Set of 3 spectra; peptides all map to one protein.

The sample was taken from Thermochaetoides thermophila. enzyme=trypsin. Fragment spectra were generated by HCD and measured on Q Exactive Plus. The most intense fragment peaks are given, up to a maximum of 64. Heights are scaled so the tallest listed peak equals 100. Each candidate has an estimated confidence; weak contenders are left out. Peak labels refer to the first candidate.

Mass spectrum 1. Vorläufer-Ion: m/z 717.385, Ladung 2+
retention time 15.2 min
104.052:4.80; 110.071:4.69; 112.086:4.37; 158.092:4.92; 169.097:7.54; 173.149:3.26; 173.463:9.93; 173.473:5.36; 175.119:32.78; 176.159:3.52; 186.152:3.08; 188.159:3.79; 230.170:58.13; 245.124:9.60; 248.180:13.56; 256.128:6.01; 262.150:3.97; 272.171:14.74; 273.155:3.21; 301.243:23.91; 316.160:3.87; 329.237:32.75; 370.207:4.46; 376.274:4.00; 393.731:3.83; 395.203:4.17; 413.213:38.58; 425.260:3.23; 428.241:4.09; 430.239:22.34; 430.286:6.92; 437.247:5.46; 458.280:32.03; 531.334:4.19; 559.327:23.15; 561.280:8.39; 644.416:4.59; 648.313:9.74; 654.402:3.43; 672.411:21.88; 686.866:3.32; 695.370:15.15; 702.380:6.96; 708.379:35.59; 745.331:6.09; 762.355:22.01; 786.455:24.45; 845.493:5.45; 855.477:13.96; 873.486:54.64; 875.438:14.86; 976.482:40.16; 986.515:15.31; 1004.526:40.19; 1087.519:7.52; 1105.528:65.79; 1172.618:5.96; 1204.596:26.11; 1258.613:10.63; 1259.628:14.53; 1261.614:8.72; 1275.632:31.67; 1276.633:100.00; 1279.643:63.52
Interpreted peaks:
175.119 y1 +R
262.150 y2 +S
430.239 y4 +PA
561.280 y5 +M
648.313 y6 +S
762.355 y7 +N
875.438 y8 +I
976.482 y9 +T
1105.528 y10 +E
329.237 b1 +[TMT6plex]-V
458.280 b2 +E
559.327 b3 +T
672.411 b4 +I
786.455 b5 +N
873.486 b6 +S
1004.526 b7 +M
1172.618 b9 +PA
158.092 y1-17
245.124 y2-17
316.160 y3-17
413.213 y4-17
745.331 y7-17
1087.519 y10-18
654.402 b4-18
855.477 b6-18
986.515 b7-18
301.243 a1
430.286 a2
531.334 a3
644.416 a4
845.493 a6
708.379 parent-18^2
169.097 int. PA
256.128 int. PAS
104.052 imm. M
112.086 imm. R-17
230.170 cleaved tag
Putative peptide: [TMT6plex]-VETINSMPASR
Confidence: 0.99

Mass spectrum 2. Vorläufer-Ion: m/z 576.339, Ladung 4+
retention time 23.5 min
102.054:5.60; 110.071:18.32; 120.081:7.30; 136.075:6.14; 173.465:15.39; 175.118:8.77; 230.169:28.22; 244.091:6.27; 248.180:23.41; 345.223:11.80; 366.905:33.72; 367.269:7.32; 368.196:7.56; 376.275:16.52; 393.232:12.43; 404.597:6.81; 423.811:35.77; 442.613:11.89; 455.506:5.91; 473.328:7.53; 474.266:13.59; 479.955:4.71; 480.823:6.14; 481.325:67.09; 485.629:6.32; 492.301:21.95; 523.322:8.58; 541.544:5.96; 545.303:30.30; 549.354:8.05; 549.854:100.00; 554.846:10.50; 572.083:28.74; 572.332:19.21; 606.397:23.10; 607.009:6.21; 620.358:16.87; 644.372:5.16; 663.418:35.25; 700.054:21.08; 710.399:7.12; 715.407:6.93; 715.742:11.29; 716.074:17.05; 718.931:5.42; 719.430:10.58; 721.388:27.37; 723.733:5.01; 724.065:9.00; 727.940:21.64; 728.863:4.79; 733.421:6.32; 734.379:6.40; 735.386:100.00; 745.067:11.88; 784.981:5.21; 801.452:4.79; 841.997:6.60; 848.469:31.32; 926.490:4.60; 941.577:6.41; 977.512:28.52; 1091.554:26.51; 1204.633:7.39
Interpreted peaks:
376.275 y1 +K[TMT6plex]
367.269 y2^2 +K[TMT6plex]
423.811 y3^2 +L
481.325 y4^2 +D
549.854 y5^2 +H
366.905 y5^3
606.397 y6^2 +L
404.597 y6^3
663.418 y7^2 +N
442.613 y7^3
727.940 y8^2 +E
485.629 y8^3
523.322 y9^3 +L
841.997 y10^2 +D
393.232 b1 +[TMT6plex]-Y
492.301 b2 +V
620.358 b3 +Q
735.386 b4 +D
848.469 b5 +L
977.512 b6 +E
1091.554 b7 +N
1204.633 b8 +L
728.863 b10^2 +HD
718.931 y8-18^2
719.430 y8-17^2
572.083 parent-17^4
244.091 int. QD
102.054 imm. E
110.071 imm. H
136.075 imm. Y
230.169 cleaved tag
572.332 parent-17^4 M+1
Putative peptide: [TMT6plex]-YVQDLENLHDLK[TMT6plex]K[TMT6plex]
Confidence: 0.99

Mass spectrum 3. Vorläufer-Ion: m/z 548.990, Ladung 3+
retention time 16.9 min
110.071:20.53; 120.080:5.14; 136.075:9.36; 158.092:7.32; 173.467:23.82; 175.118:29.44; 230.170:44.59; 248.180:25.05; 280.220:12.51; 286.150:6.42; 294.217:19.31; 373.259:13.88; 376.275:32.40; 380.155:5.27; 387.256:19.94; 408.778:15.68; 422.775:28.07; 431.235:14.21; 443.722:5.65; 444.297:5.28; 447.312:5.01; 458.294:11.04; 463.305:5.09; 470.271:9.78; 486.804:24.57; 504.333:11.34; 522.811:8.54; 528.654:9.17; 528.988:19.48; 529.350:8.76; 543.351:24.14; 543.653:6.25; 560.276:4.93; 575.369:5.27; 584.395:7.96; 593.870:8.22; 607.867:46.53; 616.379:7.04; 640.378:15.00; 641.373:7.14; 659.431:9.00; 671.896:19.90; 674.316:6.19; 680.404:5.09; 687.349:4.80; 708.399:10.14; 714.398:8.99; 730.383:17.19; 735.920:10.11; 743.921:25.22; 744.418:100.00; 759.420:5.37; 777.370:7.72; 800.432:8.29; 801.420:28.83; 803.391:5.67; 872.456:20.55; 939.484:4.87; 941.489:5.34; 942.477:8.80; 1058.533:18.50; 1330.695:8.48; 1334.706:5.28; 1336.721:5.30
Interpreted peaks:
175.118 y1 +R
431.235 y3 +QQ
560.276 y4 +E
730.383 y6 +GL
801.420 y7 +A
872.456 y8 +A
1058.533 y9 +W
294.217 b1^2 +[TMT6plex]-K[TMT6plex]
387.256 b2^2 +W
422.775 b3^2 +A
458.294 b4^2 +A
486.804 b5^2 +G
543.351 b6^2 +L
607.867 b7^2 +E
671.896 b8^2 +Q
735.920 b9^2 +Q
158.092 y1-17
286.150 y2-17
230.170 cleaved tag
Putative peptide: [TMT6plex]-K[TMT6plex]WAAGLEQQR
Confidence: 0.99

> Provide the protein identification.
Uncharacterized protein (CTHT_0019780, G0S360, Chaetomium thermophilum).

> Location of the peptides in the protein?
YVQDLENLHDLKK (226-238), VETINSMPASR (272-282), KWAAGLEQQR (527-536).

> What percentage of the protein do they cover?
Covered: 34 of 1003 residues = 3%.